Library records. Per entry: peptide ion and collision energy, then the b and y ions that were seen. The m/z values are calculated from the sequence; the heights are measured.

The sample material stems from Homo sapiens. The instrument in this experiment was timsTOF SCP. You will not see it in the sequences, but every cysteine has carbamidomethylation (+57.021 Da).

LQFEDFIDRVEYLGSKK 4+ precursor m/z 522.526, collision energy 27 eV
<pre>
	x=242.150 int=597 annotation=b2
	x=362.240 int=675 annotation=y3
	x=419.261 int=999 annotation=y4
	x=518.261 int=772 annotation=b4
	x=532.345 int=661 annotation=y5
	x=540.314 int=791 annotation=y9++
	x=597.828 int=960 annotation=y10++
	x=633.288 int=58 annotation=b5
	x=654.370 int=733 annotation=y11++
	x=695.409 int=246 annotation=y6
	x=696.843 int=785 annotation=b11++
	x=727.904 int=986 annotation=y12++
	x=785.417 int=726 annotation=y13++
	x=849.938 int=804 annotation=y14++
	x=893.440 int=363 annotation=b7
	x=923.473 int=305 annotation=y15++
	x=923.520 int=331 annotation=y8
	x=1164.568 int=383 annotation=b9
</pre>

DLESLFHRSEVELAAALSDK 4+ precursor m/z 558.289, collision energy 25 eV
<pre>
	x=349.172 int=703 annotation=y3
	x=445.193 int=623 annotation=b4
	x=462.256 int=831 annotation=y4
	x=533.293 int=440 annotation=y5
	x=543.272 int=783 annotation=b9++
	x=604.330 int=416 annotation=y6
	x=675.367 int=855 annotation=y7
	x=721.849 int=799 annotation=b12++
	x=778.391 int=975 annotation=b13++
	x=813.910 int=272 annotation=b14++
	x=849.428 int=999 annotation=b15++
</pre>

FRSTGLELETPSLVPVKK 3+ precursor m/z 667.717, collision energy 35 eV
<pre>
	x=275.143 int=40 annotation=b5++
	x=275.208 int=506 annotation=y2
	x=374.276 int=202 annotation=y3
	x=396.206 int=396 annotation=b7++
	x=434.287 int=792 annotation=y8++
	x=452.748 int=467 annotation=b8++
	x=471.329 int=555 annotation=y4
	x=484.811 int=718 annotation=y9++
	x=517.269 int=422 annotation=b9++
	x=549.278 int=422 annotation=b5
	x=567.793 int=409 annotation=b10++
	x=570.397 int=625 annotation=y5
	x=605.874 int=471 annotation=y11++
	x=662.362 int=273 annotation=b6
	x=683.481 int=374 annotation=y6
	x=770.513 int=295 annotation=y7
	x=791.405 int=999 annotation=b7
	x=867.566 int=511 annotation=y8
	x=904.489 int=202 annotation=b8
	x=968.614 int=198 annotation=y9
	x=1033.531 int=502 annotation=b9
	x=1097.656 int=132 annotation=y10
	x=1134.579 int=365 annotation=b10
</pre>

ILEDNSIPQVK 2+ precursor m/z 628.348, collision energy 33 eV
<pre>
	x=227.175 int=183 annotation=b2
	x=356.218 int=176 annotation=b3
	x=374.240 int=257 annotation=y3
	x=471.245 int=353 annotation=b4
	x=471.293 int=999 annotation=y4
	x=584.377 int=172 annotation=y5
	x=585.288 int=263 annotation=b5
	x=671.409 int=302 annotation=y6
	x=672.320 int=366 annotation=b6
	x=785.404 int=209 annotation=b7
	x=785.452 int=400 annotation=y7
	x=882.457 int=144 annotation=b8
	x=900.479 int=390 annotation=y8
	x=1010.515 int=148 annotation=b9
	x=1029.521 int=418 annotation=y9
	x=1142.605 int=100 annotation=y10
</pre>